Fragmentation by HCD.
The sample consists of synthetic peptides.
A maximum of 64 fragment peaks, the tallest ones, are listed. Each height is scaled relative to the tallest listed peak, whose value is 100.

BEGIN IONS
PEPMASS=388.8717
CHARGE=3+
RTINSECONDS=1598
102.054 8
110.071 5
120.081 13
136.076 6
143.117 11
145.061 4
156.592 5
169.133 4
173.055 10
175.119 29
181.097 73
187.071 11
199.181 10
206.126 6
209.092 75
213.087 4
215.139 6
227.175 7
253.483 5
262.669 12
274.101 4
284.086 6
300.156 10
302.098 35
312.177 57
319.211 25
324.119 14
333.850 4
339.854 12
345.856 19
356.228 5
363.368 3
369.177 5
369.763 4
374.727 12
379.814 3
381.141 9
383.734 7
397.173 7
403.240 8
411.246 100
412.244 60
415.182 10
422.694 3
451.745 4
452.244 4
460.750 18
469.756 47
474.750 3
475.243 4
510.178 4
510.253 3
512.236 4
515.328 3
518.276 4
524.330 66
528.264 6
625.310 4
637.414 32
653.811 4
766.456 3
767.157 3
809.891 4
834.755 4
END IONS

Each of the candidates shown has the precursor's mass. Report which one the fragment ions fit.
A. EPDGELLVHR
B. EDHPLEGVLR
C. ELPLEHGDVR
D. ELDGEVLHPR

A, EPDGELLVHR.

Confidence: 99%
Explained peaks: 175.119 y1, 312.177 y2, 156.592 y2^2, 411.246 y3, 206.126 y3^2, 524.330 y4, 262.669 y4^2, 637.414 y5, 319.211 y5^2, 766.456 y6, 383.734 y6^2, 412.244 y7^2, 469.756 y8^2, 345.856 y9^3, 374.727 y6-H2O^2, 403.240 y7-H2O^2, 460.750 y8-H2O^2, 209.092 b2-H2O, 324.119 b3-H2O, 381.141 b4-H2O, 510.178 b5-H2O, 102.054 a1, 145.061 internal DG-CO, 173.055 internal DG, 187.071 internal GE, 199.181 internal LL-CO, 213.087 internal PD, 227.175 internal LL, 284.086 internal DGE-H2O, 300.156 internal GEL, 302.098 internal DGE, 415.182 internal DGEL, 512.236 internal PDGEL, 110.071 Imm-H